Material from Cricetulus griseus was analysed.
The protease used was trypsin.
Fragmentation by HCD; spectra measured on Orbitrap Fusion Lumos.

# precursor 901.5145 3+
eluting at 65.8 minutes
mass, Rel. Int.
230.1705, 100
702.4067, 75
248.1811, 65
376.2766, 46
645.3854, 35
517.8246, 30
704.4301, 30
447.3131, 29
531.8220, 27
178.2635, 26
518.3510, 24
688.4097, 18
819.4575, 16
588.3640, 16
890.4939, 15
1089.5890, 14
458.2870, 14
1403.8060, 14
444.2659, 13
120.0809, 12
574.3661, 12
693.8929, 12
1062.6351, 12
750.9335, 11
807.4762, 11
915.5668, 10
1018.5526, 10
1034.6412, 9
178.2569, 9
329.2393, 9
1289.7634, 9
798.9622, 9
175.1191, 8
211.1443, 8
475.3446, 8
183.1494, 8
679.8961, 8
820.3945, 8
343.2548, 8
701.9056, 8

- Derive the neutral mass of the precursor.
  The expression (m/z − 1.00728) × 3 evaluates to 2701.522 Da.

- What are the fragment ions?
  y1 376.28 | y2 447.31 | y3 518.35 | y4 704.43 | y5 819.46 | y6 890.49 | y7 1018.55 | y8 1089.59 | b1 329.24 | b2 444.27 | b4 915.57 | b4²⁺ 458.29 | b5 1062.64 | b5²⁺ 531.82 | b6²⁺ 588.36 | b7 1289.76 | b7²⁺ 645.39 | b8 1403.81 | b8²⁺ 702.41 | b9²⁺ 750.93 | b10²⁺ 807.48 | b8-NH3²⁺ 693.89 | b10-NH3²⁺ 798.96 | a5 1034.64 | internal PL-CO 183.15 | internal PL 211.14 | immonium F 120.08 | cleaved tag 230.17

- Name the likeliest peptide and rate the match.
  (tmt)-VDK(tmt)NFINNPLAQADWAAK(tmt), 0.99

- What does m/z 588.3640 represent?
  m/z 588.3640 corresponds to b6²⁺, i.e. the first 6 residues (VDKNFI), charge 2+.

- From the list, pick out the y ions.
  y1, y2, y3, y4, y5, y6, y7 and y8.

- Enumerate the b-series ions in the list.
  b1, b2, b4, b5, b6, b7, b8, b9 and b10.